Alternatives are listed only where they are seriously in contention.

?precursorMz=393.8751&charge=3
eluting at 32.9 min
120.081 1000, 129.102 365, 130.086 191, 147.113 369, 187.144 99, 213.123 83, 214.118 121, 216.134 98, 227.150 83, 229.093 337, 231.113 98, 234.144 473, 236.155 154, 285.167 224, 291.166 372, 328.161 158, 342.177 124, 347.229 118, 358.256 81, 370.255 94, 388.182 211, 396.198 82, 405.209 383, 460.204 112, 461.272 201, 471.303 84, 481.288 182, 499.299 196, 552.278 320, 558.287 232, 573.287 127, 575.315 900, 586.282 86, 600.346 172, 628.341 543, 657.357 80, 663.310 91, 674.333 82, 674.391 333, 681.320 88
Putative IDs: {"GARLTEFNGSK": 0.99}
Elemental formula: C50H82N16O17
Monoisotopic mass: 1178.6044 Da
Precursor mass error: -0.8 ppm
Matched intensity: 59%
Bonds covered: 7 of 10
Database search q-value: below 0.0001
Protein: Replication protein A subunit (LOC113498438, A0A7E5W1Q7)
Neutral mass: 1178.603 Da
Order not fixed by the main ion series: G1-R3, L4-T5
Fragment annotation:
120.081 1000 imm. F, 129.102 365 y1-H2O, 130.086 191 y1-NH3, 147.113 369 y1, 187.144 99 n/a, 213.123 83 n/a, 214.118 121 n/a, 216.134 98 y2-H2O, 227.150 83 n/a, 229.093 337 n/a, 231.113 98 n/a, 234.144 473 y2, 236.155 154 n/a, 285.167 224 b3, 291.166 372 y3, 328.161 158 n/a, 342.177 124 n/a, 347.229 118 n/a, 358.256 81 n/a, 370.255 94 n/a, 388.182 211 y4-NH3, 396.198 82 n/a, 405.209 383 y4, 460.204 112 n/a, 461.272 201 n/a, 471.303 84 a5, 481.288 182 b5-H2O, 499.299 196 b5, 552.278 320 y5, 558.287 232 n/a, 573.287 127 n/a, 575.315 900 n/a, 586.282 86 n/a, 600.346 172 a6, 628.341 543 b6, 657.357 80 n/a, 663.310 91 y6-H2O, 674.333 82 n/a, 674.391 333 n/a, 681.320 88 y6

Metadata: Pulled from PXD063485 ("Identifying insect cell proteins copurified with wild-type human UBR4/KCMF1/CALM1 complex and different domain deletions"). Sample species: Trichoplusia ni. Experimental condition: strain: High Five cells; material: purified recombinant human UBR4/KCMF1/CALM1 complex with copurified insect proteins; extract: HisTrap affinity and size-exclusion purification. Digestion: trypsin. Mass spectrometer: Orbitrap Exploris 480. Fragmentation method: HCD.